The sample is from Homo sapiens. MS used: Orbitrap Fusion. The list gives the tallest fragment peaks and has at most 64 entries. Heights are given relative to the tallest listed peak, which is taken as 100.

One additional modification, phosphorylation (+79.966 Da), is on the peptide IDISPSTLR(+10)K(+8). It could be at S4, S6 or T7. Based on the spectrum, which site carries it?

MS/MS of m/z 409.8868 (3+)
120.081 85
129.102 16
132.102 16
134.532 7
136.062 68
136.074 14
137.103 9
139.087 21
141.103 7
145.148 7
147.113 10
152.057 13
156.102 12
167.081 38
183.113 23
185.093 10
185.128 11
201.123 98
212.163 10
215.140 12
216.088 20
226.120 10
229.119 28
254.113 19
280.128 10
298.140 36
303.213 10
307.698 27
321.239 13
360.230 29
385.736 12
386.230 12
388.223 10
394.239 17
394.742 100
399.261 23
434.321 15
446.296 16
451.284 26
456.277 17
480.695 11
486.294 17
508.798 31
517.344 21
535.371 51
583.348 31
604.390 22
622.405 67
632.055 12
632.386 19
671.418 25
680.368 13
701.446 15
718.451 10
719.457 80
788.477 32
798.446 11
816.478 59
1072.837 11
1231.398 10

For y6++ at 360.230, y5 at 622.405 and y6 at 719.457, S4 gives a match and placement on S6 gives none. There is a fit between y4 at 535.371, y5 at 622.405 and y6 at 719.457 and S4, and none between y4 at 535.371, y5 at 622.405 and y6 at 719.457 and T7. The site of modification is S4; the peptide is IDIS(ph)PSTLR(+10)K(+8).

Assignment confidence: 99%
Annotation: {"167.08": "PS-H2O internal", "185.09": "PS internal", "201.12": "a2", "215.14": "TL internal", "229.12": "b2", "321.24": "y2", "360.23": "y6++", "394.74": "y7-H3PO4++", "434.32": "y3", "451.28": "y8-H3PO4++", "508.80": "y9-H3PO4++", "535.37": "y4", "604.39": "y5-H2O", "622.41": "y5", "701.45": "y6-H2O", "719.46": "y6", "788.48": "y7-H3PO4"}